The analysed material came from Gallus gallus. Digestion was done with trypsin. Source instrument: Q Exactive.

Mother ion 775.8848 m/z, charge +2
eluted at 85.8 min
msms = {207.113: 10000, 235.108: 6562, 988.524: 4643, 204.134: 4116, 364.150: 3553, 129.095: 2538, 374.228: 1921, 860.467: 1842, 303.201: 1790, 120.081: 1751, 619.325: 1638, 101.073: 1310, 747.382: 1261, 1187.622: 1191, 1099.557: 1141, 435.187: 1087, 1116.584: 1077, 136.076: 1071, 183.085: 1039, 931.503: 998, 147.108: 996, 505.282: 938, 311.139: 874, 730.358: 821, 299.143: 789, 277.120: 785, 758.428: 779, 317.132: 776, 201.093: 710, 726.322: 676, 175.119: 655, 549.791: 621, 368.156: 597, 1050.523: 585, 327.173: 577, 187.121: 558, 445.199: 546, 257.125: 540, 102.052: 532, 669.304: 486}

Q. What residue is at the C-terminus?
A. Lysine, K.

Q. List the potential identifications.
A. SFEAQGALQNMAVGK
Confidence: very high
Runners-up: nothing close

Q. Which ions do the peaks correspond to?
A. imm. F 120.081, y2 204.134, a2 207.113, b2 235.108, int(AQG) 257.125, int(FE) 277.120, y3 303.201, b3 364.150, b4 435.187, y5 505.282, y6 619.325, y7-NH3 730.358, y7 747.382, y8 860.467, y9 931.503, y10 988.524, y11-NH3 1099.557, y11 1116.584, y12 1187.622

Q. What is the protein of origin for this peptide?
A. MHC class II antigen alpha (B-LA, E9M255), residues 79 to 93; number of other genes with the same peptide: 10.

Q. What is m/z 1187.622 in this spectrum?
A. At m/z 1187.622: y12, corresponding to the last 12 residues (AQGALQNMAVGK), charge 1+.

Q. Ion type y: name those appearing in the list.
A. y2, y3, y5, y6, y7, y8, y9, y10, y11 and y12.